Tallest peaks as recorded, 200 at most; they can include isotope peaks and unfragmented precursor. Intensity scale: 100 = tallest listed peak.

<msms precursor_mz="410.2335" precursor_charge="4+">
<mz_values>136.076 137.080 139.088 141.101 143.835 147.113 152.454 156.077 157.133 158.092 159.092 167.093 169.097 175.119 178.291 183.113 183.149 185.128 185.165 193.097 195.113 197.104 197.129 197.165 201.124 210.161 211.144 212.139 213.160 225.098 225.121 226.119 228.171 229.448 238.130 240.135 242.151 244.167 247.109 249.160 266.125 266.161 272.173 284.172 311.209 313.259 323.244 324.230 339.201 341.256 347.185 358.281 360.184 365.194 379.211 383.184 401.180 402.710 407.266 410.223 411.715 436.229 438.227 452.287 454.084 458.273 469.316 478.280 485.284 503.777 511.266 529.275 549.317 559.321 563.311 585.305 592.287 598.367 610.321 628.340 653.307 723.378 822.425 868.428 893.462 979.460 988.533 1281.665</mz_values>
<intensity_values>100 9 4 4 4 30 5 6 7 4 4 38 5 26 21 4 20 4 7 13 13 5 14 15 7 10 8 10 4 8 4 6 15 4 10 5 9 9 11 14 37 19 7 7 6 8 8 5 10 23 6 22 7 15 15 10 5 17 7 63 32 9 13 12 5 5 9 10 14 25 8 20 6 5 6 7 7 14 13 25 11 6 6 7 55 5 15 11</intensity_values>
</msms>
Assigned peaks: y1 (147.113) | y2 (284.172) | y5 (529.275) | y6 (628.340) | y7 (822.425) | y8 (893.462) | y9²⁺ (503.777) | y10²⁺ (585.305) | b2 (228.171) | b3 (341.256) | b4 (469.316) | y2-H2O (266.161) | y5-H2O (511.266) | y7-H2O²⁺ (402.710) | y8-H2O²⁺ (438.227) | y9-H2O (988.533) | b2-H2O (210.161) | b2-NH3 (211.144) | b3-H2O (323.244) | b3-NH3 (324.230) | b4-NH3 (452.287) | a3 (313.259) | internal LA-CO (157.133) | internal LA (185.128) | internal VI-CO (185.165) | internal SH-CO (197.104) | internal VI (213.160) | internal SH (225.098) | internal AH(+57.02)-CO (238.130) | internal IQ (242.151) | internal AH(+57.02) (266.125) | internal AH(+57.02)V (365.194) | internal LAH(+57.02) (379.211) | internal AH(+57.02)VA (436.229) | internal LAH(+57.02)V (478.280) | Y immonium (136.076) | Y immonium+i (137.080)
Suggested sequence: KVIQYLAH(+57.02)VASSHK, 0.90
Modifications: carbamidomethylation on H8 | Elemental formula: C74H120N22O20 | Theoretical neutral mass: 1636.9049 Da | Intensity explained: 51% | Observed mass: 1636.905 Da | Residues whose order the peaks leave open: K1-V2, A10-S12

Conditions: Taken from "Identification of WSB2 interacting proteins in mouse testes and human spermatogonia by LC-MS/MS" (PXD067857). Species in the dataset: Homo sapiens and Mus musculus. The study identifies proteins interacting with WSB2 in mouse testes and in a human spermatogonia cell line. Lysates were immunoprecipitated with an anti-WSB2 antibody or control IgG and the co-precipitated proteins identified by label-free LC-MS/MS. Sample conditions: material: testis lysate; treatment: anti-WSB2 pull-down. Protein digestion was performed with trypsin. Acquisition instrument: Orbitrap Fusion Lumos. Fragment m/z values are singly charged equivalents where a charge could be assigned, and as recorded otherwise.